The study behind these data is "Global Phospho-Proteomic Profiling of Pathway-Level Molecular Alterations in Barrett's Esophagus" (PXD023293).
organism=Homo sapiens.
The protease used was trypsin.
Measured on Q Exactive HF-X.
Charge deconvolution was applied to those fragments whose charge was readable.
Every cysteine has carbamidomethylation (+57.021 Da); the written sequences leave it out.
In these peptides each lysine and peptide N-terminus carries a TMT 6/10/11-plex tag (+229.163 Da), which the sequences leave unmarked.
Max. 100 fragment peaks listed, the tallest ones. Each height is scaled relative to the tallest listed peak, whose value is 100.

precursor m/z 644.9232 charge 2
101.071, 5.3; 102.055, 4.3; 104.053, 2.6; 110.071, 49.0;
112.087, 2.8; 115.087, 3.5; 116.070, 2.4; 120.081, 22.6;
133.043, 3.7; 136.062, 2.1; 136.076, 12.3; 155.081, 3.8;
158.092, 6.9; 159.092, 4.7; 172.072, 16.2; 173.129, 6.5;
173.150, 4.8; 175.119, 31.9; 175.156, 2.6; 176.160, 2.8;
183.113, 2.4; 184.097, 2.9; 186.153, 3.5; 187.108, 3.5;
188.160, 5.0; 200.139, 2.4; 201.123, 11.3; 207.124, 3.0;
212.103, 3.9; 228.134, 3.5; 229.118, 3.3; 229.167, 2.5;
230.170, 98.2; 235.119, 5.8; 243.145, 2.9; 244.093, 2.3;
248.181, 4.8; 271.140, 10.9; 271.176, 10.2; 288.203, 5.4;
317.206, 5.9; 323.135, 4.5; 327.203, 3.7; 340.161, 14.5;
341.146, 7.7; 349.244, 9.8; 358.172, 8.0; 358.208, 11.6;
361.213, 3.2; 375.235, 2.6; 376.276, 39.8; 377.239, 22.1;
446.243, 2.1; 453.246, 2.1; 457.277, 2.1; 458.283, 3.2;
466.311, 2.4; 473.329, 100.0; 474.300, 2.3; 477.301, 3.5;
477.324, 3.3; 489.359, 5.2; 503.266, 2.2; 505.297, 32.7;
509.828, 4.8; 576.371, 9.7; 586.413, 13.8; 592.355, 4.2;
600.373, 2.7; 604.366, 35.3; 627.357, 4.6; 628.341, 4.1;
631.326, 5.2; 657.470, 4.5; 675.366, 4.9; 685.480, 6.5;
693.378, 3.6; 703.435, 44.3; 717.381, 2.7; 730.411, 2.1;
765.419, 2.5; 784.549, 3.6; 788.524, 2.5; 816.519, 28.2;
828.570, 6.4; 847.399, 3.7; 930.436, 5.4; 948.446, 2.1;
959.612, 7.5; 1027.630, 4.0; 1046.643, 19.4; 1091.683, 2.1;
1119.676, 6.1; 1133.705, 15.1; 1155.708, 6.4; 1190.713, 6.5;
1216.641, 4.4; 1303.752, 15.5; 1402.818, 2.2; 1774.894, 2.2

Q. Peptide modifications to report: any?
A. Negative.

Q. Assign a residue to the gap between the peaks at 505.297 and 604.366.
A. The distance between the peaks is 99.069, which fits the residue mass of valine (V), 99.068.

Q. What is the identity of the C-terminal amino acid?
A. K = lysine.

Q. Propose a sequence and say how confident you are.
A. FQVVIPK
Confidence: 99%

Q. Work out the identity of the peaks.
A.
376.28  y(1)+
473.33  y(2)+
586.41  y(3)+
685.48  y(4)+
784.55  y(5)+
377.24  b(1)+
505.30  b(2)+
604.37  b(3)+
703.44  b(4)+
816.52  b(5)+
349.24  a(1)+
477.30  a(2)+
576.37  a(3)+
788.52  a(5)+
327.20  int QVV
101.07  Q immonium
120.08  F immonium
230.17  whole tag